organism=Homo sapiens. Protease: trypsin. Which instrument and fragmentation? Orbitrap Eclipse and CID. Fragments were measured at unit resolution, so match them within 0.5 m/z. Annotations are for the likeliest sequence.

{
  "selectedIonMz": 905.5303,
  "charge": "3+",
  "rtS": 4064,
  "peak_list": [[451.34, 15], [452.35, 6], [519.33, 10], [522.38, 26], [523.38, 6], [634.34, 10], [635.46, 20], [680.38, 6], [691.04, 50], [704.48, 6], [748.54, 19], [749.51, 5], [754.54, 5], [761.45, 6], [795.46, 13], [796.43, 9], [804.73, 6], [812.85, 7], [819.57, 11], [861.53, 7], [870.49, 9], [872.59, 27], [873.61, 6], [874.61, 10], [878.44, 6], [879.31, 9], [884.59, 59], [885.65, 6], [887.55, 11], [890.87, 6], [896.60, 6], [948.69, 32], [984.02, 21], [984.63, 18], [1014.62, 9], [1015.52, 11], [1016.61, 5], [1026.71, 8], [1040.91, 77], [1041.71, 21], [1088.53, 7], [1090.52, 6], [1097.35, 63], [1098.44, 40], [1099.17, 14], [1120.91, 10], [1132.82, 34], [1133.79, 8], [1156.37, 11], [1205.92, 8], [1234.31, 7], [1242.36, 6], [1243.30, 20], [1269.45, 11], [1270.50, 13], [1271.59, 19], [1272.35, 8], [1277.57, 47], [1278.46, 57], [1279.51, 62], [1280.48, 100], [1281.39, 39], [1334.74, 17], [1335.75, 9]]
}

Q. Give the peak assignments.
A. 451.34 (y1); 522.38 (y2); 635.46 (y3); 748.54 (y4); 819.57 (y5); 691.04 (y7^2); 1120.91 (y15^2); 761.45 (b5); 874.61 (b6); 1090.52 (b8); 1334.74 (b10); 984.02 (b13^2); 1040.91 (b14^2); 1097.35 (b15^2); 1132.82 (b16^2); 948.69 (y6 or b12^2); 523.38 (y2 M+1); 749.51 (y4 M+1); 1335.75 (b10 M+1)

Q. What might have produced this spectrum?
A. [+304.2071]-GITNALSEEDK[+304.2071]EALIAK[+304.2071]
Reliability: 0.99
Runners-up: none

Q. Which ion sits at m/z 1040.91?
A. It is b14^2 at m/z 1040.91: the first 14 residues (GITNALSEEDKEAL), charge 2+.

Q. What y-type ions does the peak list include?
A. y1, y2, y3, y4, y5, y7 and y15.

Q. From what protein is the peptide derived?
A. Bifunctional glutamate/proline--tRNA ligase (EPRS1, P07814), residues 1310 to 1326.